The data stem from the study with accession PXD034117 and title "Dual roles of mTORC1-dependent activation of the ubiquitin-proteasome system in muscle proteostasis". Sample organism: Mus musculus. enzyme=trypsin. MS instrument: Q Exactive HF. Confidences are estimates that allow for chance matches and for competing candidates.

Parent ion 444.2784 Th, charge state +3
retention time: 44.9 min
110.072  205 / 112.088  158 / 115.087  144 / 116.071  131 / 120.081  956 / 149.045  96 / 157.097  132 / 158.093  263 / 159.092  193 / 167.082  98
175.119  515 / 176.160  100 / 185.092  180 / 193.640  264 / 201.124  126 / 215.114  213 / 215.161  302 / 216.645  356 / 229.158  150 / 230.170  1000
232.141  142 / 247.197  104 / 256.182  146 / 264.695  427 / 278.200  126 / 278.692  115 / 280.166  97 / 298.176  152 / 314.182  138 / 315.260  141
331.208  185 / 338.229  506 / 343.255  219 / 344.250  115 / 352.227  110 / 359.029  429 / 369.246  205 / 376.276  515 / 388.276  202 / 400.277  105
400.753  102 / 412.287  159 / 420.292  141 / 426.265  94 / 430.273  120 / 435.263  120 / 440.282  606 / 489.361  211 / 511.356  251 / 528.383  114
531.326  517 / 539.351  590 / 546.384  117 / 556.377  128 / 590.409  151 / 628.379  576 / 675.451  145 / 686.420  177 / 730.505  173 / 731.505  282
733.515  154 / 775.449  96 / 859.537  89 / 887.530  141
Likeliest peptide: (tmt)-RAVYAPLRR (prob. 0.55)
Precursor neutral mass: 1329.813 Da
Fragment ions:
  112.088 imm R-NH3
  158.093 y1-NH3
  175.119 y1
  193.640 b1^2
  229.158 b2^2
  230.170 tag ion
  278.692 b3^2
  435.263 b6-H2O^2
  440.282 b2-NH3
  528.383 a3
  539.351 b3-NH3
  556.377 b3
  859.537 a6
  887.530 b6